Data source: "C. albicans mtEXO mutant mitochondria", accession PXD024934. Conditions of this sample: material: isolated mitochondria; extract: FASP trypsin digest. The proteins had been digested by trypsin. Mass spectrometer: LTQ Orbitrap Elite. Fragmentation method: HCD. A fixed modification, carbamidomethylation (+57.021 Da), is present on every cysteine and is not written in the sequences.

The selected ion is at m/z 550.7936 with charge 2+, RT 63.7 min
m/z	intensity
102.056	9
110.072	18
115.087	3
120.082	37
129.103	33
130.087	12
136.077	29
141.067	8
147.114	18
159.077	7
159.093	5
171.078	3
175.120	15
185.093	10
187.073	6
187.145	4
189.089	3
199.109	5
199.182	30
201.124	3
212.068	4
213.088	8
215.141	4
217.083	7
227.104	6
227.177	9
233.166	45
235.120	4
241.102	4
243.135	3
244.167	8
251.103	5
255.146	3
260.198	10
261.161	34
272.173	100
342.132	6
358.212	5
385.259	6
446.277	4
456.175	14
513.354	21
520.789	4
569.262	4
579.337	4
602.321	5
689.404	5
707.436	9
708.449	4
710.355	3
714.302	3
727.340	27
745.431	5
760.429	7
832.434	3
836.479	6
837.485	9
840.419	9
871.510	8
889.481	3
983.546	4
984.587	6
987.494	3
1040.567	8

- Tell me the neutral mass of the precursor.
  Take the m/z, subtract 1.00728, multiply what remains by 2, and you get 1099.573 Da.

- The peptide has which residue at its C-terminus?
  The residue is arginine (R).

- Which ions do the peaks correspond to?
  175.120 (y(1) +R); 272.173 (y(2) +P); 727.340 (y(6)); 840.419 (y(7) +L); 987.494 (y(8) +F); 261.161 (b(2) +IF); 255.146 (y(2)-NH3); 233.166 (a(2)); 358.212 (int. FLP); 456.175 (int. PEND); 102.056 (immonium E); 120.082 (immonium F)

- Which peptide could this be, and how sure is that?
  IFLPENDPR
How sure: 0.99

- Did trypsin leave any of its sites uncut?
  Missed sites: 0.

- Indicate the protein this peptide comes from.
  Mitochondrial 54S ribosomal protein YmL20 (CAALFM_C503410CA, Q59QT4), residues 59 to 67.